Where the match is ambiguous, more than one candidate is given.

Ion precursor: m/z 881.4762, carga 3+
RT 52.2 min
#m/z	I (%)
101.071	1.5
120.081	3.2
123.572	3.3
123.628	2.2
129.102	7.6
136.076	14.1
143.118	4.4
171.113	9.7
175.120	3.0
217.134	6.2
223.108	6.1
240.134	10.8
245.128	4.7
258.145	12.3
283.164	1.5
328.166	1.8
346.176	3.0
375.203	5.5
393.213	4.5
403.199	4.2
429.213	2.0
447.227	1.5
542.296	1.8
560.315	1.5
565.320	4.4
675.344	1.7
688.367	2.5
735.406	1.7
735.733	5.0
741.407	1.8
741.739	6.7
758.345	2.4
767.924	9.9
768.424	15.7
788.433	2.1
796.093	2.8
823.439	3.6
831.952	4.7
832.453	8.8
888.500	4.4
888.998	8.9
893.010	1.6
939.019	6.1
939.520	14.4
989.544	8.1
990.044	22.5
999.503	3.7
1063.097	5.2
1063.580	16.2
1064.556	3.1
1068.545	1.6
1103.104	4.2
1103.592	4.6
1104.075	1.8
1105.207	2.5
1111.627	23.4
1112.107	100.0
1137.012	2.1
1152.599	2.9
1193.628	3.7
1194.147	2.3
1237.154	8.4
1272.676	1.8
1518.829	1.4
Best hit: VASYPFTTLQPIIGVVEFDSFRR (probable)
PTMs: none | Molecular formula: C124H188N30O34 | Calculated mass: 2641.3904 Da | Mass error: +6.2 ppm | Cleavages seen: 9 of 22 | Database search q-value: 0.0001 | Protein match: GTPase Obg (obg, B2UQ30) | Observed mass: 2641.407 Da
Peak labels:
y1+	175.12
y4+	565.32
y4++	283.16
y13++	767.92
y14++	831.95
y15++	888.50
y16++	939.02
y17++	989.54
b2+	171.11
b3+	258.15
y14-NH3++	823.44
b3-H2O+	240.13
b4-H2O+	403.20
a2+	143.12
internal PFT-H2O	328.17
internal PFT	346.18
internal PFTT	447.23
internal PFTTLQ	688.37
Q immonium	101.07
F immonium	120.08
Y immonium	136.08
y13++ isotope	768.42
y14++ isotope	832.45
y15++ isotope	889.00

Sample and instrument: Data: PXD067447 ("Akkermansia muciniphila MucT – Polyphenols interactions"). The analysed material came from Akkermansia muciniphila ATCC BAA-835. Conditions of this sample: strain: MucT (ATCC BAA-835); material: cells; medium: basal medium; treatment: vehicle control; time: 12 h. Digestion of the proteins employed trypsin. Measured on Orbitrap Exploris 480 (HCD).